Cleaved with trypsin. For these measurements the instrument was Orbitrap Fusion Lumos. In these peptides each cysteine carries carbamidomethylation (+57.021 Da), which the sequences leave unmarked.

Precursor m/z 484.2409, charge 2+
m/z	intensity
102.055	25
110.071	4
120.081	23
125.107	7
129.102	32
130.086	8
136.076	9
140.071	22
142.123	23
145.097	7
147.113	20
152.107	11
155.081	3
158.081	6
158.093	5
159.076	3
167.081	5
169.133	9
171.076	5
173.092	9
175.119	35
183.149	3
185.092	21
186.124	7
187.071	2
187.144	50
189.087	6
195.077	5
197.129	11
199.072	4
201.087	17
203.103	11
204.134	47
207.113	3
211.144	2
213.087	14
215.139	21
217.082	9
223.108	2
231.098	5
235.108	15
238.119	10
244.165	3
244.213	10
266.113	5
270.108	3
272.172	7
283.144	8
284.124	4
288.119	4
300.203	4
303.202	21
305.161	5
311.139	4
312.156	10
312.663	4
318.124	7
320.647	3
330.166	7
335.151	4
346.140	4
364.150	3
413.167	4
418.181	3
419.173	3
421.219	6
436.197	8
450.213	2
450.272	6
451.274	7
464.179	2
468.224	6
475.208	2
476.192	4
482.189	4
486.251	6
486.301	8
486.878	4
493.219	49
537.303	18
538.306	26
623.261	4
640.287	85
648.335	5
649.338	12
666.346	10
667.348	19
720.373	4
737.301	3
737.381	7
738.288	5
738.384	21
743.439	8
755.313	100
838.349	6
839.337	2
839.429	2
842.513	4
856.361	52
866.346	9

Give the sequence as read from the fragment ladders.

Precursor m/z 484.2409 at 2+ works out to 966.467 Da neutral mass.

From a start of water plus a proton (19.018), the y ions read from the C-terminal end:
y1 147.113: +128.095 = K
y2 204.134: +57.021 = G
y3 303.202: +99.068 = V
y4 450.272: +147.070 = F
y5 537.303: +87.031 = S
y6 666.346: +129.043 = E
y7 737.381: +71.035 = A
MH+ exceeds the last y ion by 230.09, corresponding to a mass that would fit E + T, or M + V

Reading, N- to C-terminus: [gap 230.09]AESFVGK (unresolved stretches are given as masses).

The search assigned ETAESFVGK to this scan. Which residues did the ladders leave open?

230.09 Da is ET, whose residues add up to 230.090.
Calculated mass 966.466 Da; observed 966.467 Da.

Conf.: high, 99%
Labelled peaks:
- 102.055: a1
- 120.081: Imm-F
- 129.102: y1-H2O
- 130.086: y1-NH3
- 147.113: y1
- 186.124: y2-H2O
- 203.103: a2
- 204.134: y2
- 213.087: b2-H2O
- 231.098: b2
- 284.124: b3-H2O
- 303.202: y3
- 413.167: b4-H2O
- 450.272: y4
- 537.303: y5
- 648.335: y6-H2O
- 666.346: y6
- 737.381: y7